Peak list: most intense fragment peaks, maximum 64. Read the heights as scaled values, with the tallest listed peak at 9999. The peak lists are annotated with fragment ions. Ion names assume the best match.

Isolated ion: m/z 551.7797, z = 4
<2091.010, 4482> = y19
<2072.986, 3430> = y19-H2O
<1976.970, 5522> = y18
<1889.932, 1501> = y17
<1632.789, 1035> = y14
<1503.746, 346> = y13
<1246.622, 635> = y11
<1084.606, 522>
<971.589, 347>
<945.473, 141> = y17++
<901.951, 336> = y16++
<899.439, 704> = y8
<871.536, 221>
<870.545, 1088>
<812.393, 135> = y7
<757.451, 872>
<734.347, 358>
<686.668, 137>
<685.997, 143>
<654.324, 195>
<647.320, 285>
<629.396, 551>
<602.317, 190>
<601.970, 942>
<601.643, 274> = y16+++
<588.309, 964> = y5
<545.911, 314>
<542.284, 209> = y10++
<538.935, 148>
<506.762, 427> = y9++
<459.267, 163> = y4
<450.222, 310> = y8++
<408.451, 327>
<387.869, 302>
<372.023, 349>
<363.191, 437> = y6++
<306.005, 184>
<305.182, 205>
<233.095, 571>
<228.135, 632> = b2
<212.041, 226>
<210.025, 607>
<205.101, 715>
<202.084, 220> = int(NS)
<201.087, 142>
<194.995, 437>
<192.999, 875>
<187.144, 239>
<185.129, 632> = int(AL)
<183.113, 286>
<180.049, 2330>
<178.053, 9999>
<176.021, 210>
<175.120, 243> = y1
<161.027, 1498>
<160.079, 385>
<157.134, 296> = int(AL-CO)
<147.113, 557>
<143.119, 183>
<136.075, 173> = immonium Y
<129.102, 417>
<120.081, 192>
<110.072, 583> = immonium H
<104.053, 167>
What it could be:
  INSSGIEKEYALSSHELNGR [99%]
Elemental formula: C93H150N28O34 | Precursor mass error: +1.3 ppm | Share of listed intensity explained: 46% | Bond coverage: 15 of 19 | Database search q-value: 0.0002 | Protein match: Cryptic beta-glucoside bgl operon antiterminator (bglG, P11989) | Protein positions: 41-60 | Protein's organism: Escherichia coli | Observed mass: 2203.090 Da | Residues the ladder does not order: G5-I6, K8-E9, L17-G19

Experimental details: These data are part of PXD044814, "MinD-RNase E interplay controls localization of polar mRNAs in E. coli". Material from Escherichia coli was analysed. Conditions of this sample: strain: chi1488 (minicell-producing); material: minicells (cell poles); extract: anti-GFP pull-down of MS2-GFP-bound RNA, on-bead tryptic digest. The digest was prepared with trypsin. Data acquired on Q Exactive Plus. Processing: isotope clusters collapsed and converted to charge 1; other peaks left as measured.